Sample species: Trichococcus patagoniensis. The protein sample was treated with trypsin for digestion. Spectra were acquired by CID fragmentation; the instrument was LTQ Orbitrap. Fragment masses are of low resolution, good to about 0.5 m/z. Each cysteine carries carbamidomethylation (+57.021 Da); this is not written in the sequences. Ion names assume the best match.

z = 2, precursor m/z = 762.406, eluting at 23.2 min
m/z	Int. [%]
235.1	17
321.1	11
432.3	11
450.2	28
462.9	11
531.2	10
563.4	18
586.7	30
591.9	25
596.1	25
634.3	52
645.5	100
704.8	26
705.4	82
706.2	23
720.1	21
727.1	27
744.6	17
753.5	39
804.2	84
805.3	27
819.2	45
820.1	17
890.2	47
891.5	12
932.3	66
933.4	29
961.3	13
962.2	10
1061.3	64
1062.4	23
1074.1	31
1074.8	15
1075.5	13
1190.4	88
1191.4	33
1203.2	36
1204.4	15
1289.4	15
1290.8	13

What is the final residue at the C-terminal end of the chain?
It is lysine (K).

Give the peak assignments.
321.1 y3; 450.2 y4; 634.3 y6; 705.4 y7; 804.2 y8; 932.3 y9; 1061.3 y10; 531.2 y10++; 1190.4 y11; 596.1 y11++; 1289.4 y12; 727.1 y13++; 235.1 b2; 462.9 b4; 591.9 b5; 720.1 b6; 819.2 b7; 890.2 b8; 961.3 b9; 1074.1 b10; 1203.2 b11; 645.5 y12++ or b12++; 753.5 precursor-H2O++; 706.2 y7 isotope; 805.3 y8 isotope; 820.1 b7 isotope; 933.4 y9 isotope; 962.2 b9 isotope; 1062.4 y10 isotope; 1191.4 y11 isotope

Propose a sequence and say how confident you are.
AYVEEKVAAIESSK (confident)

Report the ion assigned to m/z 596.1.
For m/z 596.1, the assignment is y11++: the last 11 residues (EEKVAAIESSK), charge 2+.

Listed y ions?
y3, y4, y6, y7, y8, y9, y10, y11, y12 and y13.